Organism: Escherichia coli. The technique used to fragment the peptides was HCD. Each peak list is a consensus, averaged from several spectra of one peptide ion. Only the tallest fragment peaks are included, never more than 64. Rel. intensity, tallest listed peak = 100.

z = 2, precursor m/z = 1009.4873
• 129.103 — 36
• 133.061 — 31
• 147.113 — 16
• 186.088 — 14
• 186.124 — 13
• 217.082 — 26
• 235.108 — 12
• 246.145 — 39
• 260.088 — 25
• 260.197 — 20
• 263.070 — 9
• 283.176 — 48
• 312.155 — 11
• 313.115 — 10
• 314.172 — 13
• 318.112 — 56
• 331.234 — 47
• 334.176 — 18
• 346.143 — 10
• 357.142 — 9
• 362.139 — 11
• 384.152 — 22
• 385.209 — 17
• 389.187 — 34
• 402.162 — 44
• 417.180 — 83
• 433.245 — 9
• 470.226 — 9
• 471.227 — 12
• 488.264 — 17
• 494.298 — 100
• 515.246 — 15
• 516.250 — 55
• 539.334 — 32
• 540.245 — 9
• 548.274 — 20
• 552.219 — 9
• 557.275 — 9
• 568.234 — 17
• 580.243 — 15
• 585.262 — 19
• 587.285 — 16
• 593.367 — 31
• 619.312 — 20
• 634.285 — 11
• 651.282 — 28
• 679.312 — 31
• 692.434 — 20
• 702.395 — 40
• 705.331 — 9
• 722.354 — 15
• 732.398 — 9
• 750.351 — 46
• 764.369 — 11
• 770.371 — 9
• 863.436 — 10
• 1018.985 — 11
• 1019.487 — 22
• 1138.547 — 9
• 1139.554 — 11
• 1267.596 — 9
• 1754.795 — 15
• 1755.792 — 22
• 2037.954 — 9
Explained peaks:
133.061 y1+
246.145 y2+
186.088 b2+
585.262 b6+
557.275 y5-H2O+
568.234 b6-NH3+
1754.795 b18-H2O+
1755.792 b18-NH3+
Best candidate: NANDGISLAQTTEGALSEIN, uncertain